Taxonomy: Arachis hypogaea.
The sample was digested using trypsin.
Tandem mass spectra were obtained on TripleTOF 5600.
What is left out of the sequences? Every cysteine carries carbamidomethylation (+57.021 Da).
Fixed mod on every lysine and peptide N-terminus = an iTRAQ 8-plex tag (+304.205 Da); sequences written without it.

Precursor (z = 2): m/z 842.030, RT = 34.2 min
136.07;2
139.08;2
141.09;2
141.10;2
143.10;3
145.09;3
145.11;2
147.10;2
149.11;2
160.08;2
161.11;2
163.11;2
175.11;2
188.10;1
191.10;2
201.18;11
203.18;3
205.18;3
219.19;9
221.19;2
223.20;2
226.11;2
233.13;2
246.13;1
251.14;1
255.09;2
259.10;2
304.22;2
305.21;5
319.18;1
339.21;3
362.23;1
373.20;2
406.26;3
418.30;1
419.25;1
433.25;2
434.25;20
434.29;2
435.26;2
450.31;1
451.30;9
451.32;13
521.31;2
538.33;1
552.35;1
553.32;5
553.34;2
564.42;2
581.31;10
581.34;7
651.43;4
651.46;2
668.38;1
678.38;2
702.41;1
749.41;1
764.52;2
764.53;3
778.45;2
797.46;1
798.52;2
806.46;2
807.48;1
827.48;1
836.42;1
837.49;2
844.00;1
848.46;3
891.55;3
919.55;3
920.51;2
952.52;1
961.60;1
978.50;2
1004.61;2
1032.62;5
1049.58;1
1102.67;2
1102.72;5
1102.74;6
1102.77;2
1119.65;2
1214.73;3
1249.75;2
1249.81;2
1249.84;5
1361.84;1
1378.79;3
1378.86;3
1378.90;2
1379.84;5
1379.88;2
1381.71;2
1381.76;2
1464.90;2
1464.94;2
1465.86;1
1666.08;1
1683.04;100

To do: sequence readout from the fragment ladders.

Taking the precursor at m/z 842.030 with its charge of 2+, we get a neutral mass of 1682.045 Da.

y ions read from the C-terminal end; the starting point is water plus a proton (19.018):
y1 451.32: +432.30 = K(+304.21)
y3 651.43: +200.11 = a gap (could be L/I + S, or T + V, in either order)
y4 764.52: +113.09 = L/I
y? 1102.72: +338.20 = residues not identified by this step
y? 1249.81: +147.09 = F
The whole peptide (MH+) lies 433.24 above the last y ion, matching E with the terminal +304.21

b ions in order from the N-terminus, measured from a proton (1.007):
b1 434.25: +433.24 = E with the terminal +304.21
b2 581.31: +147.06 = F
b3 678.38: +97.07 = P
b? 1119.65: +441.27 = residues not identified by this step
From the last b ion to the whole peptide (MH+, less water): 545.39 = a gap (could be K(+304.21) + L/I, in either order)

Joining the ladders at b 678.38 and y 764.52: 241.16 = a gap (could be L/I + Q, in either order)
Joining the ladders at b 1119.65 and y 651.43: 87.02 = S
Joining the ladders at b 1119.65 and y 451.32: 113.09 = L/I

That gives EFP[gap 241.16]LSLK; these steps do not settle the rest. Mass does not tell L from I, so L stands for either.

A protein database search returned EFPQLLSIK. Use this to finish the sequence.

- QL: calculated 241.143, observed 241.16
The whole peptide comes to 1682.023 Da, against 1682.045 measured.

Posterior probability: 0.99
Assigned peaks:
451.32	y1
651.43	y3
764.52	y4
1102.72	y7
1249.81	y8
434.25	b1
581.31	b2
678.38	b3
1119.65	b7
434.29	y1-NH3
1214.73	b8-H2O
406.26	a1
553.32	a2
1683.04	parent